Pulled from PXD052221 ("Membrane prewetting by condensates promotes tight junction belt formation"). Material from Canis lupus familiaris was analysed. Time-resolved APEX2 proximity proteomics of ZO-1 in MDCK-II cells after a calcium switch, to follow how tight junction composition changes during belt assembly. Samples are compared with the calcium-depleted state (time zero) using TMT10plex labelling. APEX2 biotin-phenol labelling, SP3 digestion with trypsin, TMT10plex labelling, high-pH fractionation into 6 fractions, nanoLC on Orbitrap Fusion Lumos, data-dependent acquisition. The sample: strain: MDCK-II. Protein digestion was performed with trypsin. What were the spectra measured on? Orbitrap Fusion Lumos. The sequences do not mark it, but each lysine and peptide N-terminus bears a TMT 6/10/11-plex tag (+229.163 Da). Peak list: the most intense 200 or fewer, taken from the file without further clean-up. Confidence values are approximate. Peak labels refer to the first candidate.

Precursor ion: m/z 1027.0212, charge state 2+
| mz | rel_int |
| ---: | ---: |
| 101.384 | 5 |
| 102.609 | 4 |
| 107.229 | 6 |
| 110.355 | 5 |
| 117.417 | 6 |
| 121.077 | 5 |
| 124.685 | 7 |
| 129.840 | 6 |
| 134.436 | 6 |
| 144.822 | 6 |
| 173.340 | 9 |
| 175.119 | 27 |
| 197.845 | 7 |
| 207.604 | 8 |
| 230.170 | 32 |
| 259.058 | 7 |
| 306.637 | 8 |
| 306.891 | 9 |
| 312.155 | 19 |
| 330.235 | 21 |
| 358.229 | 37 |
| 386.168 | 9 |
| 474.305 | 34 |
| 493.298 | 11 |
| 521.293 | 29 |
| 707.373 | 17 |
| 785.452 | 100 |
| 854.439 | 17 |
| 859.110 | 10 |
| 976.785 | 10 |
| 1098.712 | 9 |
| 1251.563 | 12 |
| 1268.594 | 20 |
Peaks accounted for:
  175.119 y(1) +R
  474.305 y(4) +TVV
  785.452 y(7) +PVD
  358.229 b(1) +Q
  521.293 b(2) +Y
  707.373 b(3) +W
  854.439 b(4) +F
  1268.594 b(8)
  1251.563 b(8)-NH3
  330.235 a(1)
  493.298 a(2)
  312.155 internal-DPV
  230.170 tag ion
Possible peptides: {"QYWFGNQDPVDTVVR": "99%"}
Modified residues: only the fixed ones
Molecular formula: C91[13C]4H138N23[15N]O27
Calculated mass: 2052.0268 Da
Precursor error: +0.5 ppm
Backbone bonds with an ion: 7 of 14
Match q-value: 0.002
Protein: Zinc finger FYVE domain-containing protein 1 (ZFYVE1, A0A8C0QIN3)
Residues: 532-546
Measured neutral mass: 2052.028 Da